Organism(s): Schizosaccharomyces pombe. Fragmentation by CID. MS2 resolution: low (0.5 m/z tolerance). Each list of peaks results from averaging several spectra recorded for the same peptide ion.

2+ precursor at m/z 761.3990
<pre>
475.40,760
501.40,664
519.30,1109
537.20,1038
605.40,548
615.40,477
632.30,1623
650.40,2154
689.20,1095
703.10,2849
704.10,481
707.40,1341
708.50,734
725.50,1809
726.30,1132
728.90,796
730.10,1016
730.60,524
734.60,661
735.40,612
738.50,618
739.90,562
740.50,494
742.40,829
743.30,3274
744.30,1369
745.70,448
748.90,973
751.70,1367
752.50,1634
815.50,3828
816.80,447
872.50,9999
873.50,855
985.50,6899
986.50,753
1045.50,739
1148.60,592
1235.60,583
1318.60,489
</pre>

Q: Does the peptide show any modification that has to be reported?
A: The answer is no.

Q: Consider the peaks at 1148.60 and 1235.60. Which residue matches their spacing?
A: The residue mass of serine (S) is 87.03, which matches the gap of 87.00.

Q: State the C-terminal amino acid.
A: Lysine, symbol K.

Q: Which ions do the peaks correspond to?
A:
605.40  y6
815.50  y8
872.50  y9
985.50  y10
1148.60  y11
1235.60  y12
537.20  b5
650.40  b6
707.40  b7
1318.60  b13
519.30  b5-H2O
632.30  b6-H2O
752.50  precursor-H2O++
708.50  b7 13C
873.50  y9 13C
986.50  y10 13C

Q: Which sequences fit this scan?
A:
1. ASQSYIGPINSSIGK	99%

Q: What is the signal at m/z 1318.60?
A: The signal at m/z 1318.60 corresponds to b13, namely the first 13 residues (ASQSYIGPINSSI), charge 1+.

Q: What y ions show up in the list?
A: y6, y8, y9, y10, y11 and y12.

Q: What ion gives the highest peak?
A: The ion at m/z 872.50 is y9, corresponding to the last 9 residues (GPINSSIGK), charge 1+.